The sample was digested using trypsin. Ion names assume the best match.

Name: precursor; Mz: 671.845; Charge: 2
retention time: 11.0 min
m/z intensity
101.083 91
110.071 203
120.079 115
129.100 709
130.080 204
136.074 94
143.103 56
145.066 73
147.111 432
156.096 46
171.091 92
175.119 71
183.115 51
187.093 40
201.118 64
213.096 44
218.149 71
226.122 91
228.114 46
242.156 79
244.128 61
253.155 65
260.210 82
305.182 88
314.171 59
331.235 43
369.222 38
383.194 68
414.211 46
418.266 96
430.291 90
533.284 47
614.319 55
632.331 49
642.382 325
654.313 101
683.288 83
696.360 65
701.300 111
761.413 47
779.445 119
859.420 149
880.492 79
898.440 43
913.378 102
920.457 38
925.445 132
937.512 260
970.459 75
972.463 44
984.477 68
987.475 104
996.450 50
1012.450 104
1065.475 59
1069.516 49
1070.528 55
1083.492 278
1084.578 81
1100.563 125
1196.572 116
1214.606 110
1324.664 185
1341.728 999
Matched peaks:
147.111	y1
331.235	y3
642.382	y6
779.445	y7
880.492	y8
937.512	y9
1084.578	y10
701.300	b7
913.378	b9
1012.450	b10
1083.492	b11
1196.572	b12
683.288	b7-H2O
1065.475	b11-H2O
383.194	int. PDVA
110.071	imm. H
120.079	imm. F
Top candidate: SGNFGTHPDVALK, probability 90%
PTMs: none
Monoisotopic mass: 1341.6677 Da
Share of listed intensity explained: 33%
Bonds covered: 9 of 12
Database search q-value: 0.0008